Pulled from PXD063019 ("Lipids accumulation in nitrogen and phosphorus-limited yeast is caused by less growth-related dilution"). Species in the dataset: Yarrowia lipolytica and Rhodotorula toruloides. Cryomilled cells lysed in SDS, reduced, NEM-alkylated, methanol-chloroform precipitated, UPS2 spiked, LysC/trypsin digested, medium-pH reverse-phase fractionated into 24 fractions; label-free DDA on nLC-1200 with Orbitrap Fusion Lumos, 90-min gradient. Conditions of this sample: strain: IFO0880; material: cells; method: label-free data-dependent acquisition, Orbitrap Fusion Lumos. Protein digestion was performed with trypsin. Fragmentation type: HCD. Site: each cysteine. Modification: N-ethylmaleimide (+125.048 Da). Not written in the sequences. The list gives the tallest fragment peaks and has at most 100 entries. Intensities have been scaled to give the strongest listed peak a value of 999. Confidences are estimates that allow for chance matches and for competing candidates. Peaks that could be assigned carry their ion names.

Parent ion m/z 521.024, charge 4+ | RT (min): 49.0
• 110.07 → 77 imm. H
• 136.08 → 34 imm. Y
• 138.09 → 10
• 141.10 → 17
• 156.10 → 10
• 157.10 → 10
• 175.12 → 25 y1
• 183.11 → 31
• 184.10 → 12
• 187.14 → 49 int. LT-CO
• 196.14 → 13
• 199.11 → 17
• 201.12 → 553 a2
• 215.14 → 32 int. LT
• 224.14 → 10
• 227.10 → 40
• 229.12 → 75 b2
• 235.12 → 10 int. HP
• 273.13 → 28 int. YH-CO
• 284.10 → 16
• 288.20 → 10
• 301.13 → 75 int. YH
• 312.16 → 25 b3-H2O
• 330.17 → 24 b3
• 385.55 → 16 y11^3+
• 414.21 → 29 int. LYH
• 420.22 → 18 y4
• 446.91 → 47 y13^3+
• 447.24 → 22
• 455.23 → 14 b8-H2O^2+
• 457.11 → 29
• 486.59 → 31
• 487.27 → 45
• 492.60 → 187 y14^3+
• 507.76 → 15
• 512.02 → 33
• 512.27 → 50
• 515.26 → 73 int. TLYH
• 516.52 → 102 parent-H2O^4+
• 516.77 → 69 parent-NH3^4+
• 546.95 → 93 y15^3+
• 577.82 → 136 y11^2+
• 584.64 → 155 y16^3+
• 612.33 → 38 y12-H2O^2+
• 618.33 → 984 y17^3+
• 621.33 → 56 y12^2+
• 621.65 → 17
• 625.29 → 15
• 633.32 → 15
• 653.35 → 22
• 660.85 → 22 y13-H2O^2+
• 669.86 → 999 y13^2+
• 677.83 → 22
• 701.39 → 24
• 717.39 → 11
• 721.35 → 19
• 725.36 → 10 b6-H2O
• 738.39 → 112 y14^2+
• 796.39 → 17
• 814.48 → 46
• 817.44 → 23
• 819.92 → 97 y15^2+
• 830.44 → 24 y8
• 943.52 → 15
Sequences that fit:
  DLTLYHPSPARPALESASR, very strong, 99%
Modified residues: none; Molecular formula: C91H145N27O29; Theoretical neutral mass: 2080.0702 Da; Matched intensity: 87%; Bond coverage: 10 of 18; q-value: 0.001; Measured neutral mass: 2080.067 Da; Specificity: one end was not made by the enzyme; Residues whose order the peaks leave open: D1-L2, P9-R11, P12-E15, S16-S18